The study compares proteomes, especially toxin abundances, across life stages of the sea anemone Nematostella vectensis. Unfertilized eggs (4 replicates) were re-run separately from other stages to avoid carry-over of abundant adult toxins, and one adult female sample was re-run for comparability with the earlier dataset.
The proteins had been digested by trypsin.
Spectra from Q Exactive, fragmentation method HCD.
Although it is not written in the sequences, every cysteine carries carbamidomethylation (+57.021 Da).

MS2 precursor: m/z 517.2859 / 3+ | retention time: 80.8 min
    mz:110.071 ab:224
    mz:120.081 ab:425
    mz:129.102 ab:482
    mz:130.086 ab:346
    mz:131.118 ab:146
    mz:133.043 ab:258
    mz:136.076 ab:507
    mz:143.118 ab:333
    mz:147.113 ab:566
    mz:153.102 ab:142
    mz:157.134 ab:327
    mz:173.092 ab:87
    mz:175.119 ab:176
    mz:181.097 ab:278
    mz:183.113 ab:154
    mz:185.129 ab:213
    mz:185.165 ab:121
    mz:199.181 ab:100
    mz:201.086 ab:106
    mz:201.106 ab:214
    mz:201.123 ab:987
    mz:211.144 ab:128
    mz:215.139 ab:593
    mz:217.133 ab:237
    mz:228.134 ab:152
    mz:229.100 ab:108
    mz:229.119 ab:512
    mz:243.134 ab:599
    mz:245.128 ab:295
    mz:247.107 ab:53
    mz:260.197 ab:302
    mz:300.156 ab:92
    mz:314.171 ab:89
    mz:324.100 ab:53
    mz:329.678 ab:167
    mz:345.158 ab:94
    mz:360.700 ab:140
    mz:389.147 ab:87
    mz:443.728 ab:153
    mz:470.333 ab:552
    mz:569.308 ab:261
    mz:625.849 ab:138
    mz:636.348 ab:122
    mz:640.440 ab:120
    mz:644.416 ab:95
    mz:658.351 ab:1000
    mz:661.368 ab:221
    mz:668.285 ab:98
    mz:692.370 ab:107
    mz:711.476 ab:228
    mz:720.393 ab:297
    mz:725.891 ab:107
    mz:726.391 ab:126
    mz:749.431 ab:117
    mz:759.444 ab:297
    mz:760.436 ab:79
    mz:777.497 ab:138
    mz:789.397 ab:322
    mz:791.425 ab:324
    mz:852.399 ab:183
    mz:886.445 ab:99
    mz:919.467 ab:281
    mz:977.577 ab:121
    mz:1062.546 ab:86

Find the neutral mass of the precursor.
Subtract 1.00728 from the m/z and multiply the result by 3: 1548.836 Da.

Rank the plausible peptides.
VEALCAEHGIPLLK
Match confidence: 99%

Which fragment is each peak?
201.123: a2; 147.113: y1; 470.333: y4; 229.119: b2; 129.102: y1-H2O; 130.086: y1-NH3; 260.197: y2; 569.308: y10++; 133.043: immonium C(cam); 110.071: immonium H; 661.368: y12++; 625.849: y11++; 777.497: y7; 726.391: y13++ isotope; 977.577: y9; 640.440: y6; 725.891: y13++; 345.158: internal ALC; 300.156: b3; 314.171: internal EAL

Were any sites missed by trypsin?
None present.

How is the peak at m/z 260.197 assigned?
The identity of the m/z 260.197 peak is y2: the last 2 residues (LK), charge 1+.